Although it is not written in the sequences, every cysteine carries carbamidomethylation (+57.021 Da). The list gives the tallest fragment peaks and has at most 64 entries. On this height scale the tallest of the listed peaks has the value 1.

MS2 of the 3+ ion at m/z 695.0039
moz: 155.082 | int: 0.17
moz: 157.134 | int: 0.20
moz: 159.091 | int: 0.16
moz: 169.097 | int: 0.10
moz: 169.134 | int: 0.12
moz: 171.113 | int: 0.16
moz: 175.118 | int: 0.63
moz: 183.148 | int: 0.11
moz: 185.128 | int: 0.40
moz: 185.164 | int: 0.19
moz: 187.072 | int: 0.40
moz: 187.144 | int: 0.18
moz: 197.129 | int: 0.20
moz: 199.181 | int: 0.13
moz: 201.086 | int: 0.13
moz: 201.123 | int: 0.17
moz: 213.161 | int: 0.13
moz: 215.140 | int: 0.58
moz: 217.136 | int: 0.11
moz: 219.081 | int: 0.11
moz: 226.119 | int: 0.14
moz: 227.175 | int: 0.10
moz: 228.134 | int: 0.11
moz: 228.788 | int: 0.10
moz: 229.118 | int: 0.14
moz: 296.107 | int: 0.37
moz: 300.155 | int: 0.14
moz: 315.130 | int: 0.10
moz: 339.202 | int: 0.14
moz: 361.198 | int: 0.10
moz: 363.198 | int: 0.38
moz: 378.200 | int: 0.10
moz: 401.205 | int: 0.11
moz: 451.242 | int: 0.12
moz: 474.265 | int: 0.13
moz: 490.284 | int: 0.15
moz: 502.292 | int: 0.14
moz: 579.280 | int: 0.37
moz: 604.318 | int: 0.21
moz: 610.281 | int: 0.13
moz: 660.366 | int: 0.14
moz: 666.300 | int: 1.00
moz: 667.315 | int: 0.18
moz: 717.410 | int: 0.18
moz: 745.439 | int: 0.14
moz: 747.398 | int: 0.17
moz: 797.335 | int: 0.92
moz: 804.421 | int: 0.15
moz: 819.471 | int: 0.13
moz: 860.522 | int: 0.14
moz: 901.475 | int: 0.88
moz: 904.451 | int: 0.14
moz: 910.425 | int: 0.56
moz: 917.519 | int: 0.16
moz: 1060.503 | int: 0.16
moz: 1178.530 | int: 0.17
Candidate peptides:
1. EIGEQALDGFLLMSTDTSR	90%
PTMs: none | Molecular formula: C88H143N23O33S | Theoretical neutral mass: 2081.9939 Da | Precursor error: -1.9 ppm | Explained intensity: 39% | Protein: Transcriptional regulator, LuxR family (SPOA0038, Q5LLJ9) | Taxon: Ruegeria pomeroyi
Ion assignments: y6 = 666.30; y7 = 797.34; y1 = 175.12; a2 = 215.14; y8 = 910.43; y3 = 363.20; y5 = 579.28; b10 = 1060.50; b3 = 300.16; b6-18 = 610.28; int GEQ = 315.13

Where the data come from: The study's record names Alteromonas macleodii and Ruegeria pomeroyi DSS-3. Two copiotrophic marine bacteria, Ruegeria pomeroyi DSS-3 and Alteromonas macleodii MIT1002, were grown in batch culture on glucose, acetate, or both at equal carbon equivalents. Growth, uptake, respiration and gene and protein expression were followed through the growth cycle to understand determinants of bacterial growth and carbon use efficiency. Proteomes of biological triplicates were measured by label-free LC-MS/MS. Sample conditions: strain: DSS-3; material: cells; medium: acetate. The peptides result from digestion with trypsin. MS/MS acquired on Orbitrap Fusion.